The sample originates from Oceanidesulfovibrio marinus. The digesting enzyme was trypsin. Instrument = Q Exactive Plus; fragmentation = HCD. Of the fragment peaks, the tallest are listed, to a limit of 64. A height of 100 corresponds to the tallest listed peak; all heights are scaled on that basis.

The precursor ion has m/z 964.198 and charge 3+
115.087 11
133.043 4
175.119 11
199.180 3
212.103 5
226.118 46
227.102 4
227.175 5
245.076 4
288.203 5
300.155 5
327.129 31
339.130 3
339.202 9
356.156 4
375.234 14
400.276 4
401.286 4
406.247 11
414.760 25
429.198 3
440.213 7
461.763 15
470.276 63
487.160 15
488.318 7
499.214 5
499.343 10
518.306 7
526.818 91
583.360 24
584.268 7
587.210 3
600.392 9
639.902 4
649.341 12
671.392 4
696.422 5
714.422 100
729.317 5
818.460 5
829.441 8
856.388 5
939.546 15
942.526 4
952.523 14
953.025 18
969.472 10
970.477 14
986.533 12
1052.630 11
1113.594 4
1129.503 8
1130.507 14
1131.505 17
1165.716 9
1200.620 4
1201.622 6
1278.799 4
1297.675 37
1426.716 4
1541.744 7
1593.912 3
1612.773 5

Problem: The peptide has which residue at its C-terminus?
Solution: It is arginine (R).

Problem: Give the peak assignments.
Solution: {"y(1) +R": 175.119, "y(2) +L": 288.203, "y(3) +S": 375.234, "y(4) +L": 488.318, "y(7) +DPE": 829.441, "y(8) +L": 942.526, "y(10) +GN": 1113.594, "y(11) +S": 1200.620, "y(12) +P": 1297.675, "y(12)++": 649.341, "y(13) +E": 1426.716, "y(14) +D": 1541.744, "y(15) +A": 1612.773, "b(2) +(+229.16)-AV": 400.276, "b(3) +V": 499.343, "b(4) +T": 600.392, "b(7) +NPQ": 939.546, "b(8) +L": 1052.630, "b(9) +L": 1165.716, "b(10) +L": 1278.799, "b(13) +ADE": 1593.912, "b(5)-H2O": 696.422, "LAD internal": 300.155, "PQL internal": 339.202, "PSGN internal": 356.156, "LADE internal": 429.198, "NLDP internal": 440.213, "PSGNLD internal": 584.268}

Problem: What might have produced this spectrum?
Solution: (+229.16)-AVVTNPQLLLADEPSGNLDPELSLR
Match confidence: near certain